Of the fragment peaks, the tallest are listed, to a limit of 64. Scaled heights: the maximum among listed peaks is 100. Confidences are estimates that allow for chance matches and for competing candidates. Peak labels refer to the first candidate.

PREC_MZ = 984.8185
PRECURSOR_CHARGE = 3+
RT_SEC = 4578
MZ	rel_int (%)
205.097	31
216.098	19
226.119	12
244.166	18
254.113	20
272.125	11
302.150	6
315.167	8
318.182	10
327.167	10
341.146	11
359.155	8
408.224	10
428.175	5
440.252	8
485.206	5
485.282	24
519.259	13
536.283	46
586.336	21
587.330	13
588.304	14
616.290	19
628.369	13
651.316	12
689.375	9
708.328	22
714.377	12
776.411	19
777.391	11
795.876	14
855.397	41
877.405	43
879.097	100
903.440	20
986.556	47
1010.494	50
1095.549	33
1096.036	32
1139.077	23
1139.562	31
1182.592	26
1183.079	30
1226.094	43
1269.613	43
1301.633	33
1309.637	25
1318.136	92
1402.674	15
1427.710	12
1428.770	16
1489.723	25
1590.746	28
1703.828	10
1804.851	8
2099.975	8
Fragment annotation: 408.224 is y4, 536.283 is y5 +Q, 651.316 is y6 +D, 708.328 is y7 +G, 855.397 is y8 +F, 1301.633 is y12, 1402.674 is y13 +T, 1489.723 is y14 +S, 1590.746 is y15 +T, 795.876 is y15(2+), 1703.828 is y16 +L, 1804.851 is y17 +T, 1010.494 is y19(2+) +SQ, 1095.549 is y21(2+) +GL, 1139.077 is y22(2+) +S, 1182.592 is y23(2+) +S, 1226.094 is y24(2+) +S, 1269.613 is y25(2+) +S, 1318.136 is y26(2+) +P, 879.097 is y26(3+), 205.097 is b2 +FG, 318.182 is b3 +I, 519.259 is y5-17, 1309.637 is y26-17(2+), 216.098 is internal SQ, 254.113 is internal PSS-18, 272.125 is internal PSS, 359.155 is internal PSSS
Best match: FGIPSSSSGLSQTLTSTGNFKFGDQGGFK (firm, 99%)
Mods: none; Precursor mass error: +1.2 ppm; Explained intensity: 63%; Cleavages seen: 19 of 28; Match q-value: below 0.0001; Protein: Nuclear pore complex protein Nup153 (Nup153, E9Q3G8); Residues: 894-922; Species: Mus musculus; Measured neutral mass: 2951.434 Da; Residues the ladder does not order: F1-G2, G9-L10, S11-Q12, G18-K21, G26-K29

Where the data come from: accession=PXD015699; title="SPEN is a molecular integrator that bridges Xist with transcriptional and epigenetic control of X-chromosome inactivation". The material is from Mus musculus. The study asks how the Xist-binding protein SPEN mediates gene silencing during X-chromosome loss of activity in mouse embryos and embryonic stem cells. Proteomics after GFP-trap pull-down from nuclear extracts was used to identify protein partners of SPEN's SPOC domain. Recorded for this sample: material: nuclear extract; extract: GFP-trap immunoprecipitate. The protease here was trypsin. Instrument and fragmentation method: Q Exactive HF-X, HCD.